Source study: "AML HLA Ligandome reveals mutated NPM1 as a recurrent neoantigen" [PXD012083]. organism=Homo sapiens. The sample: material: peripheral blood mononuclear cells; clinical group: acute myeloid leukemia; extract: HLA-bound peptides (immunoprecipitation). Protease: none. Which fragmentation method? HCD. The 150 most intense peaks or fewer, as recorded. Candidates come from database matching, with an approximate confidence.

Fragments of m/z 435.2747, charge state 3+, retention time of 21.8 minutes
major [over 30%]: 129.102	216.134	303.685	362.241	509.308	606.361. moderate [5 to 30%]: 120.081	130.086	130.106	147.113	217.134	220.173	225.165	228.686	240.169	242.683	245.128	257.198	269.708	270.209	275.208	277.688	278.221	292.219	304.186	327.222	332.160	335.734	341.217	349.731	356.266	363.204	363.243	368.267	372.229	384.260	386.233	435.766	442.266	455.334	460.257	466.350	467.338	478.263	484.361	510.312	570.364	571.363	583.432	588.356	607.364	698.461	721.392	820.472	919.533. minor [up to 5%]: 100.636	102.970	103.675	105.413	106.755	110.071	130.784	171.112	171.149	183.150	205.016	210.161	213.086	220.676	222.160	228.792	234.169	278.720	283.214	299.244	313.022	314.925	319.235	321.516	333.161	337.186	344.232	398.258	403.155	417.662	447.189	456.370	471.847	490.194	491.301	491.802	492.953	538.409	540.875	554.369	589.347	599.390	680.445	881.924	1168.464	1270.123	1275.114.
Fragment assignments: 147.113 (y1 +K), 275.208 (y2 +K), 362.241 (y3 +S), 509.308 (y4 +F), 606.361 (y5 +P), 303.685 (y5^2+), 721.392 (y6 +D), 919.533 (y8 +VV), 588.356 (y10^2+ +KK), 257.198 (b2 +KK), 129.102 (b2^2+), 484.361 (b4 +KV), 242.683 (b4^2+), 583.432 (b5 +V), 292.219 (b5^2+), 698.461 (b6 +D), 349.731 (b6^2+), 398.258 (b7^2+ +P), 130.086 (y1-NH3), 344.232 (y3-H2O), 491.301 (y4-H2O), 240.169 (b2-NH3), 368.267 (b3-NH3), 466.350 (b4-H2O), 467.338 (b4-NH3), 234.169 (b4-NH3^2+), 283.214 (b5-H2O^2+), 680.445 (b6-H2O), 341.217 (b6-NH3^2+), 213.086 (int(DP)), 216.134 (int(SK)), 217.134 (int(PF-CO)), 245.128 (int(PF)), 332.160 (int(PFS)), 356.266 (int(KKV)), 363.204 (int(FSK)), 442.266 (int(KVVD)), 447.189 (int(DPFS)), 455.334 (int(KKVV)), 460.257 (int(PFSK)), 120.081 (Imm-F), 304.186 (y5^2+ iso1), 333.161 (int(PFS) iso1), 363.243 (y3 iso1), 510.312 (y4 iso1), 607.364 (y5 iso1)
Possible peptides:
1. KKKVVDPFSKK: firm, 99%
PTMs: none; Share of listed intensity explained: 68%; Bond coverage: 10 of 10; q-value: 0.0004; Residues the ladder does not order: none